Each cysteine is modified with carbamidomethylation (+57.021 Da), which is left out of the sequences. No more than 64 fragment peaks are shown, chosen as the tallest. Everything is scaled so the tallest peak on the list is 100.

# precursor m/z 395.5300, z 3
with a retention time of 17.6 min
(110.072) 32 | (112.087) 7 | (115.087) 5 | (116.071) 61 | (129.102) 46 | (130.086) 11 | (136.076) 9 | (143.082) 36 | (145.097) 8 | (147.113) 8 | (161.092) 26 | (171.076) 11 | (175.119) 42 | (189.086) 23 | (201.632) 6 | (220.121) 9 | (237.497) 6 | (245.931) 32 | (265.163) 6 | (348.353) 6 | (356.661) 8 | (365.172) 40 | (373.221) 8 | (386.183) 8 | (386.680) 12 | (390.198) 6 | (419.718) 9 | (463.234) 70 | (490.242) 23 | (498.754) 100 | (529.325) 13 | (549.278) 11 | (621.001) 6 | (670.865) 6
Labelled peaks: 175.119: y(1) +R, 373.221: y(3) +PT, 529.325: y(4) +R, 265.163: y(4)(2+), 419.718: y(7)(2+) +GHD, 463.234: y(8)(2+) +S, 498.754: y(9)(2+) +A, 549.278: y(10)(2+) +T, 189.086: b(2) +ST, 490.242: y(9)-NH3(2+), 171.076: b(2)-H2O, 161.092: a(2), 110.072: H immonium, 112.087: R-NH3 immonium
Top hit: STASGHDRPTR (99%)
Elemental formula: C46H77N19O18
Precursor error: -1.0 ppm
Backbone bonds with an ion: 7 of 10
Protein's organism: Homo sapiens

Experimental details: Biological source: Homo sapiens. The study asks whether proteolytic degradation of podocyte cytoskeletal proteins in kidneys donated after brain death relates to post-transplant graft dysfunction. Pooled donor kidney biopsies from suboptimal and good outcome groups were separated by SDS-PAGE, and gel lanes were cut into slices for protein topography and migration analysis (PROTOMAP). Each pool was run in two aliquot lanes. Conditions of this sample: run type: fraction series; material: kidney cortex biopsy, pooled; fraction: gel slice 14. Protein cleavage by trypsin. Data acquired on Q Exactive HF.